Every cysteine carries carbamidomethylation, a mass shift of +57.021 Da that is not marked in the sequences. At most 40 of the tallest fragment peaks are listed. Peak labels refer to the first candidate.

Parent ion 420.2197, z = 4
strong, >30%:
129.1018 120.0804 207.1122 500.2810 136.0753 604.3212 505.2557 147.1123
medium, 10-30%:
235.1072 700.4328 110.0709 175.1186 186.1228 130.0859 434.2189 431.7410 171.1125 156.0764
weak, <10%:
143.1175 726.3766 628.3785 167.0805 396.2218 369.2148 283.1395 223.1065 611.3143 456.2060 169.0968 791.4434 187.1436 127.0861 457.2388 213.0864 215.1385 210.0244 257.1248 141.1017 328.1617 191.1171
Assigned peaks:
  147.1123 y1+ +K
  500.2810 y5+
  628.3785 y6+ +K
  791.4434 y7+ +Y
  396.2218 y7++
  431.7410 y8++ +A
  611.3143 y11++ +PDF
  457.2388 b4+
  129.1018 y1-H2O+
  130.0859 y1-NH3+
  186.1228 a2+
  257.1248 internal-NAA
  283.1395 internal-PNA
  456.2060 internal-KDPD
  120.0804 immonium F
  136.0753 immonium Y
Sequences that fit:
- NVKDPDFAYKPNAAK (confidence 90%)
Monoisotopic mass: 1676.8522 Da | Cleavages seen: 6 of 14 | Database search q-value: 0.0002

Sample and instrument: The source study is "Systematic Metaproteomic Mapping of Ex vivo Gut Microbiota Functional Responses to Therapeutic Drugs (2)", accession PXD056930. Conditions of this sample: organism: human gut metagenome; material: feces (ex vivo cultured gut microbiota). Protease for the digest: trypsin. Run on Orbitrap Exploris 480, fragmented with HCD.